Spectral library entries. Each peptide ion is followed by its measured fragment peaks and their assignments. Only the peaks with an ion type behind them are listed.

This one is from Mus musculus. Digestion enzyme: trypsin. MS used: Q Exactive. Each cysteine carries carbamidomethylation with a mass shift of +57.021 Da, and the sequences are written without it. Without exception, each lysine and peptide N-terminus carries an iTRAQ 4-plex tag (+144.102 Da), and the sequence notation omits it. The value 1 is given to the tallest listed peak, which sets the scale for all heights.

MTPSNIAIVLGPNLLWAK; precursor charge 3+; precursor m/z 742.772
145.109[0.13] cleaved tag
159.091[0.13] immonium W
212.104[0.28] int. PN
269.124[0.12] int. GPN
291.215[0.49] y1
325.187[0.23] int. PNL
362.252[0.36] y2
377.198[0.11] b2
382.208[0.12] int. LGPN
548.333[0.57] y3
661.417[0.29] y4
675.325[0.98] b5
774.501[0.08] y5
788.409[0.45] b6
859.446[1.00] b7
972.532[0.33] b8
985.598[0.17] y7
1042.615[0.23] y8
Probability correct: 0.99

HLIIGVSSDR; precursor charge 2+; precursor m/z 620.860
110.071[0.15] immonium H
145.108[0.56] cleaved tag
158.092[0.17] y1-NH3
175.119[1.00] y1
244.128[0.06] int. GVS
254.173[0.07] a1
273.119[0.17] y2-NH3
282.168[0.29] b1
284.197[0.07] int. IIG
290.146[0.07] y2
360.151[0.14] y3-NH3
377.177[0.06] y3
395.252[0.42] b2
447.183[0.21] y4-NH3
464.210[0.10] y4
480.342[0.08] a3
508.337[0.20] b3
563.279[0.07] y5
602.289[0.08] y6-H2O
603.274[0.13] y6-NH3
678.445[0.06] b5
716.360[0.06] y7-NH3
733.384[0.57] y7
846.468[0.59] y8
959.552[0.76] y9
Probability correct: 0.99

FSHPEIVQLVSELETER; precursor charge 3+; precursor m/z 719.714
110.071[0.11] immonium H
120.081[1.00] immonium F
145.108[0.08] cleaved tag
175.119[0.22] y1
340.186[0.09] int. PEI
371.685[0.78] b5²⁺
405.207[0.08] y3
428.226[0.37] b6²⁺
477.762[0.13] b7²⁺
488.274[0.19] a3
498.258[0.07] b3-H2O
516.269[0.31] b3
541.791[0.12] b8²⁺
647.336[0.16] y5
742.365[0.16] b5
776.377[0.06] y6
855.448[0.09] b6
863.410[0.37] y7
954.518[0.08] b7
962.479[0.26] y8
1075.562[0.15] y9
1082.579[0.06] b8
1186.601[0.06] y10-NH3
1203.622[0.10] y10
Probability correct: 0.99

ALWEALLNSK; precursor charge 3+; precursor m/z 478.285
102.055[0.09] immonium E
145.108[0.33] cleaved tag
157.133[0.18] int. AL-CO
159.091[0.08] immonium W
185.128[0.10] int. AL
216.146[0.20] b1
291.215[0.86] y1
300.169[0.09] int. LW
329.230[0.44] b2
360.237[0.10] y2-H2O
378.247[0.59] y2
474.280[0.13] y3-H2O
475.264[0.32] y3-NH3
487.315[0.23] a3
492.290[0.83] y3
515.310[0.31] b3
588.348[0.13] y4-NH3
605.375[0.34] y4
644.353[0.93] b4
715.390[1.00] b5
828.474[0.11] b6
Probability correct: 0.99

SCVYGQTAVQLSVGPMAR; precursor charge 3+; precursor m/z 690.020
136.076[0.78] immonium Y
145.109[1.00] cleaved tag
175.119[0.97] y1
491.241[0.37] b3
531.269[0.21] y5
654.302[0.38] b4
679.376[0.38] y13²⁺
711.323[0.22] b5
717.373[0.42] y7
830.455[0.28] y8
839.381[0.21] b6
958.519[0.21] y9
1011.469[0.17] b8
Probability correct: 0.99